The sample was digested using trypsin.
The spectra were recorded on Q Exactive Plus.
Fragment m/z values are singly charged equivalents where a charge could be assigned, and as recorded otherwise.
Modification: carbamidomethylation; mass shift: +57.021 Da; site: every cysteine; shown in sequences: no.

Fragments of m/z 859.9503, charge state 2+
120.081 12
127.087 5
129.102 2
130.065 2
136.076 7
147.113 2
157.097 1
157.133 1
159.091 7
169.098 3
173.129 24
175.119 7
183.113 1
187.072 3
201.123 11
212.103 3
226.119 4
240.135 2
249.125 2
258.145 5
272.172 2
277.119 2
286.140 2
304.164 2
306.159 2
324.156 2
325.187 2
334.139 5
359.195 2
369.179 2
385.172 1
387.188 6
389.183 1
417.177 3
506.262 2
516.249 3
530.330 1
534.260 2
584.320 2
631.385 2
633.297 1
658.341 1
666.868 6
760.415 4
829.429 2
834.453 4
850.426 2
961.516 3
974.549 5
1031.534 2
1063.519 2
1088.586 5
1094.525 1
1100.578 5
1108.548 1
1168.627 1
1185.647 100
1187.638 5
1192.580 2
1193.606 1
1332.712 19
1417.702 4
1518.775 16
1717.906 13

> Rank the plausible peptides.
TVGEFPNLTETLLER, probability 99%

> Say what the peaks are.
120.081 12 F immonium
127.087 5 none
129.102 2 internal VG-CO
130.065 2 none
136.076 7 none
147.113 2 none
157.097 1 internal VG
157.133 1 none
159.091 7 none
169.098 3 none
173.129 24 a2
175.119 7 y1
183.113 1 b2-H2O
187.072 3 internal GE
201.123 11 b2
212.103 3 internal PN
226.119 4 none
240.135 2 b3-H2O
249.125 2 internal EF-CO
258.145 5 b3
272.172 2 none
277.119 2 internal EF
286.140 2 internal VGE
304.164 2 y2
306.159 2 none
324.156 2 none
325.187 2 internal PNL
334.139 5 internal GEF
359.195 2 a4
369.179 2 b4-H2O
385.172 1 none
387.188 6 b4
389.183 1 none
417.177 3 none
506.262 2 a5
516.249 3 b5-H2O
530.330 1 y4
534.260 2 b5
584.320 2 y10-H2O++
631.385 2 y5
633.297 1 none
658.341 1 y11-NH3++
666.868 6 y11++
760.415 4 y6
829.429 2 none
834.453 4 none
850.426 2 none
961.516 3 none
974.549 5 y8
1031.534 2 none
1063.519 2 none
1088.586 5 y9
1094.525 1 none
1100.578 5 none
1108.548 1 none
1168.627 1 y10-NH3
1185.647 100 y10
1187.638 5 none
1192.580 2 none
1193.606 1 none
1332.712 19 y11
1417.702 4 none
1518.775 16 y13
1717.906 13 none

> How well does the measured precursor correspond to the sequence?
Computed m/z 859.9516, giving -1.5 ppm error.

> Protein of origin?
Dipeptidase (ALP65_00219, A0A069Q698), residues 286 to 300 (other genes whose proteins hold it: 2).